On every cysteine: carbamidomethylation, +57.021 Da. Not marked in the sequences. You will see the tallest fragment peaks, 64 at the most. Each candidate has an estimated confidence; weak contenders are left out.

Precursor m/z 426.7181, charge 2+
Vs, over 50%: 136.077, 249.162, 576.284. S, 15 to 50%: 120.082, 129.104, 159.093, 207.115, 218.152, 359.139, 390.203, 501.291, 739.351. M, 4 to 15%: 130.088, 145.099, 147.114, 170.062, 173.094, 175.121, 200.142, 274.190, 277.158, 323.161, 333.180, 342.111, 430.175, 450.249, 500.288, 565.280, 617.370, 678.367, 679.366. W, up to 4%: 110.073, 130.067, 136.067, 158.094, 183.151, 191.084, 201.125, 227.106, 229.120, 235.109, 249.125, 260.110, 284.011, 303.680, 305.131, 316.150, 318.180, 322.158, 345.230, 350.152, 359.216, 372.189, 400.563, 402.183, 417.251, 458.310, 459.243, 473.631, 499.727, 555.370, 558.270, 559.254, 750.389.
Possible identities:
#1 LYWGDAK - 0.50
#2 IYWGDAK - 0.50
Precursor neutral mass: 851.422 Da
Matched peaks (first sequence): 147.114 y1+, 218.152 y2+, 333.180 y3+, 390.203 y4+, 576.284 y5+, 739.351 y6+, 277.158 b2+, 129.104 y1-H2O+, 130.088 y1-NH3+, 200.142 y2-H2O+, 201.125 y2-NH3+, 316.150 y3-NH3+, 372.189 y4-H2O+, 558.270 y5-H2O+, 559.254 y5-NH3+, 249.162 a2+, 322.158 internal YW-CO, 350.152 internal YW, 359.139 internal WGD, 430.175 internal WGDA, 136.077 imm. Y, 159.093 imm. W

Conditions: Organism of origin: Homo sapiens. Proteins were proteolysed with trypsin. Frag. method: HCD.